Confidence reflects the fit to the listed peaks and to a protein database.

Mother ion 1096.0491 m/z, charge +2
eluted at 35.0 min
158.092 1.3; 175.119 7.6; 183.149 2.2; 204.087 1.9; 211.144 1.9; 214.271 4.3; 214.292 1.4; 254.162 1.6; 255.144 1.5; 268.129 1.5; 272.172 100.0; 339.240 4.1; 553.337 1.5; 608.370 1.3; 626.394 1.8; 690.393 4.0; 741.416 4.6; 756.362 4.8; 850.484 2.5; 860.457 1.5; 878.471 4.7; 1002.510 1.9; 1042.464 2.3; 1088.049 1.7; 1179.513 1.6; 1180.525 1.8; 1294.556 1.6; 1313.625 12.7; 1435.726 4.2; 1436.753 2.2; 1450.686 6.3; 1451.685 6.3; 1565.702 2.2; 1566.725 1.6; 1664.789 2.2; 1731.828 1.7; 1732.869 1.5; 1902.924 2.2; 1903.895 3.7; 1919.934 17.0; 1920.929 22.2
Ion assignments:
m/z 272.172: y2
m/z 1920.929: b18 13C
m/z 1919.934: b18
m/z 1313.625: y12
m/z 175.119: y1
m/z 1451.685: y13 13C
m/z 1450.686: y13
m/z 756.362: y7
m/z 878.471: b8
m/z 741.416: b7
m/z 1435.726: b13
m/z 339.240: PIK internal
m/z 690.393: PIKVDH internal
m/z 850.484: a8
m/z 1664.789: y15
m/z 1565.702: y14
m/z 1902.924: b18-NH3
m/z 183.149: PI-CO internal
m/z 211.144: PI internal
m/z 626.394: b6
m/z 254.162: y2-H2O
m/z 255.144: y2-NH3
m/z 268.129: b3-H2O
m/z 553.337: PIKVD internal
m/z 860.457: b8-H2O
m/z 608.370: b6-H2O
m/z 158.092: y1-NH3
Proposed sequence: STPIKVDHPNQFAPQGSDPR (90%)
Mods: none | Elemental formula: C95H147N29O31 | Monoisotopic mass: 2190.0818 Da | Precursor mass error: +0.9 ppm | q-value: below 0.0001 | Residues whose order the peaks leave open: S1-K5, P9-A13, P14-D18

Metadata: The sample was taken from Dreissena polymorpha. Digestion was done with trypsin. Instrument of acquisition: Q Exactive HF.